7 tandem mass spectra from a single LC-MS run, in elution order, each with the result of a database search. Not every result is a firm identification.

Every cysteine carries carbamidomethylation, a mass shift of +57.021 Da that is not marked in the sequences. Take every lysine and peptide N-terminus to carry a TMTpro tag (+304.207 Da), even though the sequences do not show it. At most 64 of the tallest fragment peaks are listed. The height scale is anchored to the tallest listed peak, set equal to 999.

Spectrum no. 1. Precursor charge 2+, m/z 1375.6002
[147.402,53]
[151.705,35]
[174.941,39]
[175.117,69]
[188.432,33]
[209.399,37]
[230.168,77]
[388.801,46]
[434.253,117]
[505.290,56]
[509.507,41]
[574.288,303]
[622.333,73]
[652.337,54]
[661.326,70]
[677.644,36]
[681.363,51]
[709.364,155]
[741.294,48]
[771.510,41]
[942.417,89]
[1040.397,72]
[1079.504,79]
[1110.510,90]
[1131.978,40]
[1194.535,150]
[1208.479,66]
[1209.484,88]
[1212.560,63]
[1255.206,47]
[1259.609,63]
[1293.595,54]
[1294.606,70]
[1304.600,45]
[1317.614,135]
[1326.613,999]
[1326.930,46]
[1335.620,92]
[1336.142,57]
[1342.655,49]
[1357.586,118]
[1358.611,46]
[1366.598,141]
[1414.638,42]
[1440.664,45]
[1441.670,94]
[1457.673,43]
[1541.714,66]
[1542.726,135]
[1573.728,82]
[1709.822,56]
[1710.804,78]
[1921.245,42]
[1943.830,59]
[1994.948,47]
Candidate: ETSSPGTDDVFTPAPSDS[Phospho]PSSQR with an M+1 precursor (65%); else ETSSPGTDDVFTPAPS[Phospho]DSPSSQR with an M+1 precursor (35%)
Peaks accounted for, assuming the first: 175.117 -> y1 | 434.253 -> b1 | 574.288 -> y5 | 622.333 -> b3 | 681.363 -> a4 | 709.364 -> b4 | 741.294 -> y6 | 942.417 -> y9-H3PO4 | 1040.397 -> y9 | 1079.504 -> b8 | 1110.510 -> y11-H3PO4 | 1194.535 -> b9 | 1208.479 -> y11 | 1209.484 -> y11 isotope | 1293.595 -> b10 | 1294.606 -> b10 isotope | 1358.611 -> y13-H3PO4 | 1366.598 -> parent-NH3(2+) | 1440.664 -> b11 | 1441.670 -> b11 isotope | 1457.673 -> y14-H3PO4 | 1541.714 -> b12 | 1542.726 -> b12 isotope | 1709.822 -> b14

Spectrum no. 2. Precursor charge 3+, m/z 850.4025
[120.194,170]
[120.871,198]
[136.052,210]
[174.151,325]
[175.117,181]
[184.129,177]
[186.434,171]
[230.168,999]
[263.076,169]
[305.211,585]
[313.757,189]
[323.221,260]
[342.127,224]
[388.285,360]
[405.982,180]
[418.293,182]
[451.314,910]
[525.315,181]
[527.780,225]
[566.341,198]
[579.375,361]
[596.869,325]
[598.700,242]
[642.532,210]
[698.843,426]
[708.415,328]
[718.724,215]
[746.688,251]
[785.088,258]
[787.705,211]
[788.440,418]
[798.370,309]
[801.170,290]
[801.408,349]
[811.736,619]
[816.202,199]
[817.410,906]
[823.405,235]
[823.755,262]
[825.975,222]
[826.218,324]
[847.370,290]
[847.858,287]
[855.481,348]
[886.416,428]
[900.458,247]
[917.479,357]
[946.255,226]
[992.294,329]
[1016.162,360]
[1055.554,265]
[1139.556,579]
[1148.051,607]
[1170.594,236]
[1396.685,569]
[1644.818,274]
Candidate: S[Phospho]SLVDEHPEDAEFEQK with an M+1 precursor (50%); else SS[Phospho]LVDEHPEDAEFEQK with an M+1 precursor (50%)
Peaks accounted for, assuming the first: 305.211 -> tag ion | 342.127 -> int. PED | 451.314 -> y1 | 527.780 -> b7-H3PO4(2+) | 579.375 -> y2 | 698.843 -> y9(2+) | 708.415 -> y3 | 788.440 -> b5-H3PO4 | 798.370 -> b12-H3PO4(2+) | 817.410 -> parent-H3PO4(3+) | 847.370 -> b12(2+) | 855.481 -> y4 | 886.416 -> b5 | 917.479 -> b6-H3PO4 | 1055.554 -> y6 | 1170.594 -> y7 | 1396.685 -> y9

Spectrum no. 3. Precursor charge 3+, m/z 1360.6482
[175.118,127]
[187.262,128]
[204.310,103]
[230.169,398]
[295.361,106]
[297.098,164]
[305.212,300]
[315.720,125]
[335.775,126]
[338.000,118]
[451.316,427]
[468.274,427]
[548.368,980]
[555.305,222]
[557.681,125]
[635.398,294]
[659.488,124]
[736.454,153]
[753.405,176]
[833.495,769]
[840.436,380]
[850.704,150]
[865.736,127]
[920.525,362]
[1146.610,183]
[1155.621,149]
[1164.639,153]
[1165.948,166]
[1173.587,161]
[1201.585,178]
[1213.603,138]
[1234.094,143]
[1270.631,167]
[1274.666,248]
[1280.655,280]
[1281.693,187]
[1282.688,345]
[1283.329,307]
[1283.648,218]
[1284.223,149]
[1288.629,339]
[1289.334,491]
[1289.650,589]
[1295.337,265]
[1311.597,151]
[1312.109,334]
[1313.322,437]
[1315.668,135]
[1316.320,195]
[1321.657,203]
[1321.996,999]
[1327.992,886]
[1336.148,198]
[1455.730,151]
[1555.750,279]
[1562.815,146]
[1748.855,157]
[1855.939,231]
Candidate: YSPTSPTYSPTS[Phospho]PKYS[Phospho]PTSPTYSPTSPK with an M+1 precursor (70%); else YSPTSPTYSPTSPKYS[Phospho]PTS[Phospho]PTYSPTSPK with an M+1 precursor (10%); else YSPTSPTYSPT[Phospho]SPKYSPTS[Phospho]PTYSPTSPK with an M+1 precursor (5%)
Peaks accounted for, assuming the first: 305.212 -> tag ion | 451.316 -> y1 | 468.274 -> b1 | 548.368 -> y2 | 555.305 -> b2 | 635.398 -> y3 | 736.454 -> y4 | 753.405 -> b4 | 833.495 -> y5 | 840.436 -> b5 | 920.525 -> y6 | 1164.639 -> y16-H3PO4(2+) | 1201.585 -> b8 | 1281.693 -> y9 | 1282.688 -> y9 isotope | 1288.629 -> b9 | 1555.750 -> b12-H3PO4

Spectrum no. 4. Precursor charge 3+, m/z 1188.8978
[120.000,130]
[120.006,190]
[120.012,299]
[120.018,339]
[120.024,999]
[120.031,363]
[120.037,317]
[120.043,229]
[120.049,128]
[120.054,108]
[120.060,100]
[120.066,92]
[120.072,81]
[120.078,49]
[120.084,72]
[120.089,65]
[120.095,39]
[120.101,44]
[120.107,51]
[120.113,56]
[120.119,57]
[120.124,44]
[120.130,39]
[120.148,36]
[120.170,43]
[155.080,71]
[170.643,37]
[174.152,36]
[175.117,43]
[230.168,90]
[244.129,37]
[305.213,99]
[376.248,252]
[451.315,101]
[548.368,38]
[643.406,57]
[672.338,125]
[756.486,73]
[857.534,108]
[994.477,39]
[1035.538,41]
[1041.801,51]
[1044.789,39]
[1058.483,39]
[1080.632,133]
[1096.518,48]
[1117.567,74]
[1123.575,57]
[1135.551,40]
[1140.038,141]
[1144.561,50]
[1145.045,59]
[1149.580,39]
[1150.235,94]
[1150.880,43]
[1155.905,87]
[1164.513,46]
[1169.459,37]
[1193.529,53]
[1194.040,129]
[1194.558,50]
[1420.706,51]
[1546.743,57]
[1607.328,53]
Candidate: APGLITPGS[Phospho]PPPAQQNQYVHISSS[Phospho]PQNTGR with an M+1 precursor (50%); else APGLITPGS[Phospho]PPPAQQNQYVHIS[Phospho]SSPQNTGR with an M+1 precursor (15%); else APGLITPGS[Phospho]PPPAQQNQYVHISS[Phospho]SPQNTGR with an M+1 precursor (10%)
Peaks accounted for, assuming the first: 175.117 -> y1 | 305.213 -> tag ion | 376.248 -> b1 | 643.406 -> b4 | 672.338 -> y6 | 756.486 -> b5 | 857.534 -> b6 | 1080.632 -> b9-H3PO4 | 1144.561 -> y21-H3PO4(2+) | 1155.905 -> parent-H3PO4(3+) | 1193.529 -> y21(2+) | 1194.040 -> y21(2+) isotope

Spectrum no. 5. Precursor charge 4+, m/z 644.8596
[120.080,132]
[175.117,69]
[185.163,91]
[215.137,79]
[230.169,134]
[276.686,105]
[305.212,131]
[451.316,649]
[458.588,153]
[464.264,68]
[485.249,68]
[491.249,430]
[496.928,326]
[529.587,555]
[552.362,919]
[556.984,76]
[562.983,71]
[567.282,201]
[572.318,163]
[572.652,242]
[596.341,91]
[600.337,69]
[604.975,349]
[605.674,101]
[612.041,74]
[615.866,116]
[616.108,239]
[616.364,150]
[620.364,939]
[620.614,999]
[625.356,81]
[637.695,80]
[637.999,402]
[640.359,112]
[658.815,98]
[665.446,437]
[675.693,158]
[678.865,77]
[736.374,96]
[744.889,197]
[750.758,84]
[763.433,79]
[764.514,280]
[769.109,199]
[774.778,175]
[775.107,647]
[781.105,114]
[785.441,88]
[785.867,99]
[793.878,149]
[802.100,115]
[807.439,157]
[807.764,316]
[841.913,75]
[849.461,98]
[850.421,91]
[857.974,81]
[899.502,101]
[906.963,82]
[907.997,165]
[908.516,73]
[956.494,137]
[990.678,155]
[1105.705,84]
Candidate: S[Phospho]FKCCSGAIIVLTK (60%); else SFKCCS[Phospho]GAIIVLTK (40%)
Peaks accounted for, assuming the first: 120.080 -> immonium F | 276.686 -> y2(2+) | 305.212 -> tag ion | 451.316 -> y1 | 552.362 -> y2 | 620.364 -> parent-H3PO4(4+) | 620.614 -> parent-H3PO4(4+) isotope | 640.359 -> parent-H2O(4+) | 665.446 -> y3 | 744.889 -> b8-H3PO4(2+) | 763.433 -> y11(2+) | 764.514 -> y4 | 793.878 -> b8(2+) | 841.913 -> b9-NH3(2+) | 850.421 -> b9(2+) | 857.974 -> b10-H3PO4(2+) | 906.963 -> b10(2+) | 956.494 -> b11(2+) | 990.678 -> y6

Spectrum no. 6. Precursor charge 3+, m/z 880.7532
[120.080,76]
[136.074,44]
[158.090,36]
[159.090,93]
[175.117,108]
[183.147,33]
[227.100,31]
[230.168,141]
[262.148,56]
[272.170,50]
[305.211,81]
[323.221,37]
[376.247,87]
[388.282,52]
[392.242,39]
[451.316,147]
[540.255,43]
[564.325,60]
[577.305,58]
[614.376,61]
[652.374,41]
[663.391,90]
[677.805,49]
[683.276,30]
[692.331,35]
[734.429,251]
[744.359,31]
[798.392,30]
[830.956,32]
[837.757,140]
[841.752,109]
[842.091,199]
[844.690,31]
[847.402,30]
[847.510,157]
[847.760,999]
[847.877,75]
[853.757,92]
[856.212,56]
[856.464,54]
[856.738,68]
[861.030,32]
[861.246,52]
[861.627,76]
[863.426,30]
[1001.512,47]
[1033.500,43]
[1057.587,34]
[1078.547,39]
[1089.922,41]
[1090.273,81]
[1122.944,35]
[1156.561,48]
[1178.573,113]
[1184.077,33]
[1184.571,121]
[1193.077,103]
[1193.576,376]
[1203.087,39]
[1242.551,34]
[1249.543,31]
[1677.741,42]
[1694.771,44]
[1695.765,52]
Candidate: ATSVALPGWSPSETRSS[Phospho]FMSR with an M+2 precursor (25%); else ATSVALPGWS[Phospho]PSETRSSFMSR with an M+2 precursor (25%); else ATSVALPGWSPSETRS[Phospho]SFMSR with an M+2 precursor (20%); else ATSVALPGWSPS[Phospho]ETRSSFMSR with an M+2 precursor (10%)
Peaks accounted for, assuming the first: 120.080 -> immonium F | 158.090 -> y1-NH3 | 159.090 -> immonium W | 175.117 -> y1 | 262.148 -> y2 | 305.211 -> tag ion | 376.247 -> b1 | 540.255 -> y4 | 564.325 -> b3 | 663.391 -> b4 | 734.429 -> b5 | 847.510 -> b6

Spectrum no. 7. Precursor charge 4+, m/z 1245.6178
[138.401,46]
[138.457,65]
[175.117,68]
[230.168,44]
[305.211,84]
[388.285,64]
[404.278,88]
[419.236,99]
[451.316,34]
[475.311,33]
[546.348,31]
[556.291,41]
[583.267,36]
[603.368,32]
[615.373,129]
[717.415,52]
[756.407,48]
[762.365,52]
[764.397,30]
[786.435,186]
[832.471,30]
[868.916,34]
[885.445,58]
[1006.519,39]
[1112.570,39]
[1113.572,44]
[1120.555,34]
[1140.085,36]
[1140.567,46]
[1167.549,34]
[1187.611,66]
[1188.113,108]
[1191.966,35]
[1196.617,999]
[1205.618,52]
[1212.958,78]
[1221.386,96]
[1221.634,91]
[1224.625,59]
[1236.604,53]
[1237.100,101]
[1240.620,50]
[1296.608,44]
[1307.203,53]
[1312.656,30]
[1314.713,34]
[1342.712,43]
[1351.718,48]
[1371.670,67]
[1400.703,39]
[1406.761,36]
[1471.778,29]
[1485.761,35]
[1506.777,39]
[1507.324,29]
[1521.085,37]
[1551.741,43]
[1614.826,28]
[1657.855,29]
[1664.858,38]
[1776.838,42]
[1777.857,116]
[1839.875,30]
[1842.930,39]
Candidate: VAQNS[Phospho]PSVENIQTSQAEQAKPLQ[Deamidated]EDILMQNIETVHPFR (65%); else VAQNS[Phospho]PSVENIQTSQAEQ[Deamidated]AKPLQEDILMQNIETVHPFR (15%)
Peaks accounted for, assuming the first: 175.117 -> y1 | 305.211 -> tag ion | 404.278 -> b1 | 419.236 -> y3 | 475.311 -> b2 | 556.291 -> y4 | 603.368 -> b3 | 717.415 -> b4 | 756.407 -> y6 | 786.435 -> b5-H3PO4 | 885.445 -> y7 | 1112.570 -> y9 | 1113.572 -> y9 isotope | 1167.549 -> b8 | 1240.620 -> y10 | 1296.608 -> b9 | 1307.203 -> y19(2+) | 1312.656 -> b10-H3PO4 | 1342.712 -> y20(2+) | 1371.670 -> y11 | 1406.761 -> y21(2+) | 1506.777 -> y23(2+) | 1521.085 -> b35(3+) | 1664.858 -> y26(2+) | 1839.875 -> b14

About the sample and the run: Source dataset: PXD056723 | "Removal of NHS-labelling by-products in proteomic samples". Species listed for the study: Homo sapiens and Bos taurus. Experimental condition: strain: Expi293; material: cell line tryptic peptides; treatment: pooled quench conditions; extract: phosphopeptide enriched (Zr IMAC); pooled channels: Tris, hydroxylamine, methylamine quench. Peptides were generated by digestion with trypsin. The instrument was Orbitrap Ascend, and the fragmentation method was HCD.